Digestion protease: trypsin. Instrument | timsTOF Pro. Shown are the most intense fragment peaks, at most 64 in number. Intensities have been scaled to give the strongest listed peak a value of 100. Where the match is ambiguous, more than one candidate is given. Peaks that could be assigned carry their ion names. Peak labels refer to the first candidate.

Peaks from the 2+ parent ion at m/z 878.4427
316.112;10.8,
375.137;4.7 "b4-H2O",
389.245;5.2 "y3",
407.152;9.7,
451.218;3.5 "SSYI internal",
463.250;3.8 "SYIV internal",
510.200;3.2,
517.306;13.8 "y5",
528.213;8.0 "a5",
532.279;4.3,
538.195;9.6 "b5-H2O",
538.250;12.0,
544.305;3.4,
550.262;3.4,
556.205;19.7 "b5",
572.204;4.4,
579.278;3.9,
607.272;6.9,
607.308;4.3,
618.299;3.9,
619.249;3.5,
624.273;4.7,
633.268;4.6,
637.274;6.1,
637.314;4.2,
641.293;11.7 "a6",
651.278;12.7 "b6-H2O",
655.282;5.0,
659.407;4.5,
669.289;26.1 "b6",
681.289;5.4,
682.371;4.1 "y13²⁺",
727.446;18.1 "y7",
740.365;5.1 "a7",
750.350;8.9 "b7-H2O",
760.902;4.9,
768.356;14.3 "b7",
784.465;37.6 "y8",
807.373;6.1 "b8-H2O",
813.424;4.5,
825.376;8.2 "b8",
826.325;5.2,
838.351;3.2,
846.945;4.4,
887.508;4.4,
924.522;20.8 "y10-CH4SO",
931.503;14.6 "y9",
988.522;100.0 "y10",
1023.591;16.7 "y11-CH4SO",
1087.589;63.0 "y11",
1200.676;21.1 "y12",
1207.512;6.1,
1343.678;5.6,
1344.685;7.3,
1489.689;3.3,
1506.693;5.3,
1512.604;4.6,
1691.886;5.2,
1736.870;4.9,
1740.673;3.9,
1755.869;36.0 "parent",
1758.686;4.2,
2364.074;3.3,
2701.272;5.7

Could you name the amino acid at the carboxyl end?
Residue: arginine (R).

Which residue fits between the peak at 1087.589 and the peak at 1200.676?
Spacing 113.087 -> leucine or isoleucine (L/I), residue mass 113.084.

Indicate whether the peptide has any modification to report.
The answer is yes: oxidation on M9.

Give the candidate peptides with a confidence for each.
1. MSSSYIVGM[Oxidation]GPIGAITR (99%)

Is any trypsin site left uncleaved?
Count: 0.

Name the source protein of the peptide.
Zona pellucida sperm-binding protein 4 (A0A673XM29, Salmo trutta), residues 457 to 473.

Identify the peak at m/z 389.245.
At m/z 389.245 the ion is y3, which denotes the last 3 residues (ITR), charge 1+.

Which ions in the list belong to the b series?
b5, b6, b7 and b8.